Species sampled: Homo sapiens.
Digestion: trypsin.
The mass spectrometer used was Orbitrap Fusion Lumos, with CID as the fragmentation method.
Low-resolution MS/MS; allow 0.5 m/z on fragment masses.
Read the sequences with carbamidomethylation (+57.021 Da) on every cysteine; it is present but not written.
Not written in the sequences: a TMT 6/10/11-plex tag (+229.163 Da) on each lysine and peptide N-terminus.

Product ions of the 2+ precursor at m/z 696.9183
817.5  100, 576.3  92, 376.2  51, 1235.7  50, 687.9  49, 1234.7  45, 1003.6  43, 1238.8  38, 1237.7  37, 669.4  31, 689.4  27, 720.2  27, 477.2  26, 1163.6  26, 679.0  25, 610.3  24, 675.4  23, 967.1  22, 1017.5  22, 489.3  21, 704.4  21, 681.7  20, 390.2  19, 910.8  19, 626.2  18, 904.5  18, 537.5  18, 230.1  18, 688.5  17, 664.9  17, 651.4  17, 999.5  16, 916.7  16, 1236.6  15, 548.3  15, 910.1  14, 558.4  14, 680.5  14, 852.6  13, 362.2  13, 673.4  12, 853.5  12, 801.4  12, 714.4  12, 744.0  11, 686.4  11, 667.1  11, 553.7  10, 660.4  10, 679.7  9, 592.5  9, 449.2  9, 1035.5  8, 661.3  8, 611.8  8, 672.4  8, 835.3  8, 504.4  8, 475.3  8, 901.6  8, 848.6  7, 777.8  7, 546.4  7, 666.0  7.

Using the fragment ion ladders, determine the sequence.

At charge 2+, a precursor m/z of 696.9183 gives a neutral mass of 1391.822 Da.

Starting from water plus a proton (19.018), the y series reads from the C-terminus:
y1 376.2: +357.2 = K(+229.16)
y2 489.3: +113.1 = L/I
y4 704.4: +215.1 = a gap consistent with N + T, or Q + S
y5 817.5: +113.1 = L/I
y6 916.7: +99.2 = V
y7 1003.6: +86.9 = S
How far from the last y ion to MH+? 389.2 = C(+57.02) with the terminal +229.16

b series read N-terminus first; origin at a proton (1.007):
b1 390.2: +389.2 = C(+57.02) with the terminal +229.16
b2 477.2: +87.0 = S
b4 689.4: +212.2 = a gap consistent with D + P, or L/I + V
b6 904.5: +215.1 = a gap consistent with N + T, or Q + S
b7 1017.5: +113.0 = L/I
Remaining mass between the last b ion and MH+ - H2O: 357.3 = K(+229.16)

These singly charged ions give only part of the sequence: CSVL{215.1}LK. I and L are not distinguished.

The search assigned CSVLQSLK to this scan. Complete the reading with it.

QS weighs 215.091, for the gap of 215.1.
The whole peptide comes to 1391.821 Da, against 1391.822 measured.

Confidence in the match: 0.99
Identified fragments:
362.2  a1
376.2  y1
390.2  b1
449.2  a2
477.2  b2
489.3  y2
548.3  a3
558.4  y3-H2O or b3-H2O
576.3  b3 or y3
686.4  y4-H2O
687.9  p-H2O++
689.4  b4
704.4  y4
817.5  y5
904.5  b6
916.7  y6
999.5  b7-H2O
1003.6  y7
1017.5  b7